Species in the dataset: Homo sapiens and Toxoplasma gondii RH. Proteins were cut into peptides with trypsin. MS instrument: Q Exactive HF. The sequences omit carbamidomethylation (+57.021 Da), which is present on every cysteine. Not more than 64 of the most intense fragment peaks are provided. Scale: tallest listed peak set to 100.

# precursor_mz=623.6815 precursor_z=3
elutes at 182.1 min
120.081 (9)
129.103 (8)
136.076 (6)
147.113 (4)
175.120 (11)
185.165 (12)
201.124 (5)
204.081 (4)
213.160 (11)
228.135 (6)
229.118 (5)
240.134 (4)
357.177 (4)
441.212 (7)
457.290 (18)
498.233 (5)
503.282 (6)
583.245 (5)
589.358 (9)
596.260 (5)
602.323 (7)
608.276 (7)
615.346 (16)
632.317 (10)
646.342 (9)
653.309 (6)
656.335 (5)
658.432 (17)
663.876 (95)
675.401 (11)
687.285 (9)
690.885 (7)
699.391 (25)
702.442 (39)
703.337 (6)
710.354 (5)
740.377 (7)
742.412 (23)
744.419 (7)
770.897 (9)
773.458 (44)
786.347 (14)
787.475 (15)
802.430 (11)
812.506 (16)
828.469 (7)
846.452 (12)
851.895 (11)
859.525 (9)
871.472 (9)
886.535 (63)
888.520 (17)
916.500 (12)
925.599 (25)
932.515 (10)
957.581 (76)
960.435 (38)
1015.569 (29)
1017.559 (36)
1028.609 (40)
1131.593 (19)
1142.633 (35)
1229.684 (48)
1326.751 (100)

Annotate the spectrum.
y1+ +R 175.120
y5+ 658.432
y6+ +D 773.458
y7+ +I 886.535
y8+ +A 957.581
y9+ +A 1028.609
y10+ +N 1142.633
y11+ +S 1229.684
y11++ 615.346
y12+ +P 1326.751
y12++ 663.876
y13++ +A 699.391
b2+ +VL 213.160
y13-NH3++ 690.885
y14-NH3++ 770.897
a2+ 185.165
int ID-CO 201.124
int ID 229.118
int PSNAA 441.212

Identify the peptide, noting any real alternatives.
  VLVCAPSNAAIDEILKR | 99%

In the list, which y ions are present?
y1, y5, y6, y7, y8, y9, y10, y11, y12 and y13.